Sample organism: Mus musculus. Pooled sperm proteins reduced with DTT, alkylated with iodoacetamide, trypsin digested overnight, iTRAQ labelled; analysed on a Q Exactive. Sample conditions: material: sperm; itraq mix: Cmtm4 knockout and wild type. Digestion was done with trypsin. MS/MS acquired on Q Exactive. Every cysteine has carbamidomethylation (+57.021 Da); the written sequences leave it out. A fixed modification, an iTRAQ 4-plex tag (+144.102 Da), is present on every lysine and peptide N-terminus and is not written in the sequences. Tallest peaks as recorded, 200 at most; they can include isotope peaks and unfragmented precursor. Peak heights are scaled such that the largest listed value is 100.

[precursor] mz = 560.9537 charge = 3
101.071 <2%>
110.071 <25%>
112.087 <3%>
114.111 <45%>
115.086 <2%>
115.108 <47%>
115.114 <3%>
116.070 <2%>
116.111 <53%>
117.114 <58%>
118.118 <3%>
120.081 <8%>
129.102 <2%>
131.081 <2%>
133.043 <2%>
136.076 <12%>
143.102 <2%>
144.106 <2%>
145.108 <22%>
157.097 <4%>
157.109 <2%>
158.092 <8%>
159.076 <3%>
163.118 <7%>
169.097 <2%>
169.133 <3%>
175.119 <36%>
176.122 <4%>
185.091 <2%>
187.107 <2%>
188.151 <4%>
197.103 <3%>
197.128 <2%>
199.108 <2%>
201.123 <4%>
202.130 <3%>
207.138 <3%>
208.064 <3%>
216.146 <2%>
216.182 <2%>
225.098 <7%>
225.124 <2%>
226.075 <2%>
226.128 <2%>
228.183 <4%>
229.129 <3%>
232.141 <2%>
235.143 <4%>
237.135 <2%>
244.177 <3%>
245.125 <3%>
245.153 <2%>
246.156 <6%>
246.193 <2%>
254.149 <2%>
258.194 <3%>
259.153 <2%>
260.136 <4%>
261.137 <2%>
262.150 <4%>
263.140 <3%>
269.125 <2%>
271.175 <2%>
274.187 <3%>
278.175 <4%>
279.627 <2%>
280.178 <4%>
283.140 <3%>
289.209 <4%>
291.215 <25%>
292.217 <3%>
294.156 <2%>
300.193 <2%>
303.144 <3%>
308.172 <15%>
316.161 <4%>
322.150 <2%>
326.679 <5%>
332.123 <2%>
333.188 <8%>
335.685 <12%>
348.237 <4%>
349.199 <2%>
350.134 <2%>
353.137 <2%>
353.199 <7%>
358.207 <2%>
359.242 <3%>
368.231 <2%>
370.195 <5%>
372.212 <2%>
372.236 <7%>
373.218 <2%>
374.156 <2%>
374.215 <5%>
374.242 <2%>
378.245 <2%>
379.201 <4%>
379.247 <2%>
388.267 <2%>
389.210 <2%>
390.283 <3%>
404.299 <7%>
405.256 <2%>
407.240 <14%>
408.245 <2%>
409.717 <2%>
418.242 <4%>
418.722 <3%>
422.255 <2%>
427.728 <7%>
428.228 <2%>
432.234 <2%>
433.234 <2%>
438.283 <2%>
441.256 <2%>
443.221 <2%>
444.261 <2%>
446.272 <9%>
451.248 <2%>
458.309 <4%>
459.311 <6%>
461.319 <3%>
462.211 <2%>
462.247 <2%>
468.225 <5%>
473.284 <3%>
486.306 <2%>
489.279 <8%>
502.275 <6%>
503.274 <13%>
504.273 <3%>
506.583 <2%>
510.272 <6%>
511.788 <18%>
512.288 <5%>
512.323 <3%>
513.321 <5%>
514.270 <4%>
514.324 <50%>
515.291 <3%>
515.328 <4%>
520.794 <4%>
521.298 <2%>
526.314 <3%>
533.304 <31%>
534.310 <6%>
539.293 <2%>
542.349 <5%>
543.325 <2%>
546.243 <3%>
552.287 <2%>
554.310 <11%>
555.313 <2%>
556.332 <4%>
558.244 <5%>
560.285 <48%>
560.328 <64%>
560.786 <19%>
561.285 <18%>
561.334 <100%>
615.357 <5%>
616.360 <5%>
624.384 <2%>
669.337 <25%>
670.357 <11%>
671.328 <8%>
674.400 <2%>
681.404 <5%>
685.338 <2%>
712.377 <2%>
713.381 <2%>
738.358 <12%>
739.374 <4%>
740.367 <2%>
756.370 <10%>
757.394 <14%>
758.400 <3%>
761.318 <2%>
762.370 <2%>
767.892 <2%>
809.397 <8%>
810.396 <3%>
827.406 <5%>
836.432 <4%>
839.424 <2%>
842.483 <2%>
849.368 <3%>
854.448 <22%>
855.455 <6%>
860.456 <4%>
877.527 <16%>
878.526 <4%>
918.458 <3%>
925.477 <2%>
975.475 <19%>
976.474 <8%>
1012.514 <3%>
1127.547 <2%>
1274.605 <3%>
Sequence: YVFDSAPSHSISAR
Est. probability: 99%
Formula: C72[13C]3H113N20[15N]O23 | Intensity explained: 46% | Cleavages seen: 13 of 13 | Precursor neutral mass: 1679.839 Da | Residues whose order the peaks leave open: none
Fragment assignments: imm(H) 110.071, imm(R-NH3) 112.087, reporter 114.111, reporter 115.108, reporter 115.114, reporter 116.111, reporter 117.114, reporter iso1 118.118, imm(F) 120.081, internal-SA-CO 131.081, imm(Y) 136.076, tag ion 145.108, internal-PS-CO 157.097, y1-H2O+ 157.109, y1-NH3+ 158.092, internal-SA 159.076, internal-AP 169.097, y1+ 175.119, y1+ iso1 176.122, internal-PS 185.091, internal-SH-CO 197.103, internal-SI 201.123, internal-SH 225.098, y2-NH3+ 229.129, y2+ 246.156, a1+ 280.178, b1+ 308.172, y3-NH3+ 316.161, internal-PSH 322.150, y6-H2O++ 326.679, internal-FDS-H2O 332.123, y3+ 333.188, y6++ 335.685, internal-FDS 350.134, y7-H2O++ 370.195, y7++ 379.201, a2+ 379.247, b2+ 407.240, b2+ iso1 408.245, y8-H2O++ 418.722, y8++ 427.728, y8++ iso1 428.228, y4+ 446.272, y5-H2O+ 515.291, a3+ 526.314, y5+ 533.304, y5+ iso1 534.310, b3+ 554.310, b3+ iso1 555.313, b4+ 669.337, y6+ 670.357, b5-H2O+ 738.358, y7-NH3+ 740.367, b5+ 756.370, y7+ 757.394, y7+ iso1 758.400, b6-H2O+ 809.397, b6-H2O+ iso1 810.396, b6+ 827.406, y8-H2O+ 836.432, y8+ 854.448, y8+ iso1 855.455, y9+ 925.477, y10+ 1012.514, y11+ 1127.547, y12+ 1274.605